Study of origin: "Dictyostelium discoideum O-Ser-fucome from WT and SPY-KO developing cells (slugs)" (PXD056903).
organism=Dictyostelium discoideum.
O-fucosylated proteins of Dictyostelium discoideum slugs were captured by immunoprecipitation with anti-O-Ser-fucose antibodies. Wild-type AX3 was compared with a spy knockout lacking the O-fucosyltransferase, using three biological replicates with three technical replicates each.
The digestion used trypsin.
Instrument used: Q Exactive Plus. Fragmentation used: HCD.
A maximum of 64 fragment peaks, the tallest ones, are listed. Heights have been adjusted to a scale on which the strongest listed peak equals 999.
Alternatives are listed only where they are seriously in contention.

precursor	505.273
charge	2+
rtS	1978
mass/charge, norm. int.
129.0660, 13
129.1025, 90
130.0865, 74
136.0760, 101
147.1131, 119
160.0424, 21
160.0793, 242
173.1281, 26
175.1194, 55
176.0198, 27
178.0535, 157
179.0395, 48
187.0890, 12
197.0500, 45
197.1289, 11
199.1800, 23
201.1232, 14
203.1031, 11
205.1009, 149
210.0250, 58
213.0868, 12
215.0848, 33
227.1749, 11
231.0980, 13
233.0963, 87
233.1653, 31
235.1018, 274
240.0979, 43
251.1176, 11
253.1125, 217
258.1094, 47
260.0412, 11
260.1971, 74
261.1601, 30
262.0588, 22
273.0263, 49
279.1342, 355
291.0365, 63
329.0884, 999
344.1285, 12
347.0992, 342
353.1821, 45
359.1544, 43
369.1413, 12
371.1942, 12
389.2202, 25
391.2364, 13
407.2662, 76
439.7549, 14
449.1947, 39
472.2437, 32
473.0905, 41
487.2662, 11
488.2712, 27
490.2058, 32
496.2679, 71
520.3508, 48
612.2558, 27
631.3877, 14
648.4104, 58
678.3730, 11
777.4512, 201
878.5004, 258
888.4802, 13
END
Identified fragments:
ion	m/z
y1 +K	147.11
y2 +L	260.20
y3 +F	407.27
y4 +L	520.35
y5 +Q	648.41
y6 +E	777.45
y7 +T	878.50
y7++	439.75
b2 +MT	233.10
y1-H2O	129.10
y1-NH3	130.09
y5-NH3	631.39
b2-H2O	215.08
b3-H2O	344.13
a2	205.10
parent-H2O++	496.27
internal EQL-H2O	353.18
internal TEQ	359.15
internal EQL	371.19
internal QLF	389.22
internal TEQL	472.24
Putative peptide: MTEQLFLK (almost certain)
Bond coverage: 7 of 7
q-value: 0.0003
Source protein: GrpE protein homolog, mitochondrial (grpE, Q54QF9)
Organism: Dictyostelium discoideum
Observed mass: 1008.531 Da